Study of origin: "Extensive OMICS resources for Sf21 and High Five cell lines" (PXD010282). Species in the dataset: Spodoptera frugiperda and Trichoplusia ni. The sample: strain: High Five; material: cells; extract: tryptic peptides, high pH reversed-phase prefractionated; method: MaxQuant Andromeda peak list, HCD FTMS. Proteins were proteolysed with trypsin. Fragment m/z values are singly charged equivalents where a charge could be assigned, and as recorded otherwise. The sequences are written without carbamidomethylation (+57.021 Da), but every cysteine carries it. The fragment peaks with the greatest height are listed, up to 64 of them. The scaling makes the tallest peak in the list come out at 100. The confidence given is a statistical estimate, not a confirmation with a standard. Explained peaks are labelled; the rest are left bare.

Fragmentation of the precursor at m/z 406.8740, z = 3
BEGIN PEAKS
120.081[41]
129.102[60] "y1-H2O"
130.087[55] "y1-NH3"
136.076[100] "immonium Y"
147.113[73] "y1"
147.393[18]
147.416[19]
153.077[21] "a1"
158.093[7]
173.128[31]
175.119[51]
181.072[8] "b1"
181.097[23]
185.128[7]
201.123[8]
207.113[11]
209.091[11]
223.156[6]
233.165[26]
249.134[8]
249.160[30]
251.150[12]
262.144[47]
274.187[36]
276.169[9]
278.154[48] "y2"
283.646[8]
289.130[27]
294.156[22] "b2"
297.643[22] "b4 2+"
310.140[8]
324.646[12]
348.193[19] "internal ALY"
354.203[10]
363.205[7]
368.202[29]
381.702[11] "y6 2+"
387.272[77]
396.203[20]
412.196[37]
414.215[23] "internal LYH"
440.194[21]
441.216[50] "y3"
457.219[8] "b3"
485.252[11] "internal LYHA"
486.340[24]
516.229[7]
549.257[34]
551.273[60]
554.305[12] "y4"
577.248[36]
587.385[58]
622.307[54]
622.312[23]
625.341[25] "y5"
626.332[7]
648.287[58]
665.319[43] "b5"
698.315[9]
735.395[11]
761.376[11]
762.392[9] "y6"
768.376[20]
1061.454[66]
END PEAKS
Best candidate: [Carbamyl]-HLYHALYMK
Estimated probability: 0.75
Other possibilities: nothing close
Observed mass: 1217.600 Da